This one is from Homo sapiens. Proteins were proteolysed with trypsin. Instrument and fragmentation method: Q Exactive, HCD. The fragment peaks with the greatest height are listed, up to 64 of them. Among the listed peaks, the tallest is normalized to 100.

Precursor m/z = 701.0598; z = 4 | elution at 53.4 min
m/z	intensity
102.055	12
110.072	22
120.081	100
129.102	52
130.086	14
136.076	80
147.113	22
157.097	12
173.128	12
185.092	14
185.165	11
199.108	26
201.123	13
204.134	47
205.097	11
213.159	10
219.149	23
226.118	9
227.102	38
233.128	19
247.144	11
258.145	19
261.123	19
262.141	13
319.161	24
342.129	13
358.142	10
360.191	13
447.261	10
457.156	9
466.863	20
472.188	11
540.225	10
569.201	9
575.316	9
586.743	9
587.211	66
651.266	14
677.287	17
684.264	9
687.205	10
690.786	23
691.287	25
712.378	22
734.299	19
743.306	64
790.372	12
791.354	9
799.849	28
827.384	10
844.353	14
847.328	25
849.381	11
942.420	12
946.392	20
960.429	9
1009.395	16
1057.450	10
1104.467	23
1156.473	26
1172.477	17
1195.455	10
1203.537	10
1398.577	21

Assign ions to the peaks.
136.076  Y immonium
587.211  int PEMND
743.306  y13(2+)
129.102  y1-H2O
204.134  y2
227.102  int PE
799.849  y14(2+)
199.108  int PE-CO
691.287  y12-NH3(2+)
319.161  y3
690.786  y12-H2O(2+)
1104.467  b10
712.378  y6
147.113  y1
110.072  H immonium
1398.577  y12
466.863  y12(3+)
233.128  int PY-CO
258.145  b3
734.299  y13-H2O(2+)
261.123  int PY
1172.477  y10
130.086  y1-NH3
185.092  int SP
844.353  b8
651.266  y11(2+)
342.129  int PED
360.191  int PYV
201.123  int LS
173.128  int LS-CO
157.097  int SP-CO
942.420  y8
102.055  E immonium
472.188  int PEMN
849.381  y15(2+)
185.165  int VL-CO
213.159  int VL
447.261  y4
1057.450  y9
358.142  int PEM
1203.537  b11
687.205  int PEDDDD
457.156  int PEDD
586.743  y10(2+)
575.316  y5
684.264  int PEMNDP

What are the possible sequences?
SGLPEMNDPYVLSPEDDDDHQKDGK, almost certain, 99%

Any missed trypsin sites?
1; cleavage was missed after K22.